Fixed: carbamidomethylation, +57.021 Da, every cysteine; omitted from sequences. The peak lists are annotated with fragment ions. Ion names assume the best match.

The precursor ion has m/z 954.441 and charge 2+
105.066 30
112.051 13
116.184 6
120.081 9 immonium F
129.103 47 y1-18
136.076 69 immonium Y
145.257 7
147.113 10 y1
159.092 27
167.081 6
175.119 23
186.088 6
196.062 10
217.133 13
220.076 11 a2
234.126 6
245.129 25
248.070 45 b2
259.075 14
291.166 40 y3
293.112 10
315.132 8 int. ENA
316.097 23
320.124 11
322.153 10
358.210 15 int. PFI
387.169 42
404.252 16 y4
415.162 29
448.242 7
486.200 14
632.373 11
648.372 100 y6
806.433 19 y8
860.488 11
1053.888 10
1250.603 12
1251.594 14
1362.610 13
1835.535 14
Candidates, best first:
  SCYENAVMFGTPFISGK: 90%
Elemental formula: C85H126N20O26S2; Monoisotopic mass: 1906.8594 Da; Matched intensity: 48%; Cleavages seen: 6 of 16; Observed mass: 1906.867 Da

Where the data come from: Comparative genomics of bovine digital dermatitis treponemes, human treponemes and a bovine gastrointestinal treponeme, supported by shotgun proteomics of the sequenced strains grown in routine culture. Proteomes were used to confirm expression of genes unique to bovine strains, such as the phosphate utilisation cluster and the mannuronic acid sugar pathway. The sample: organism: Treponema pedis; material: cell pellet. The proteins were cleaved with trypsin. MS used: Q Exactive.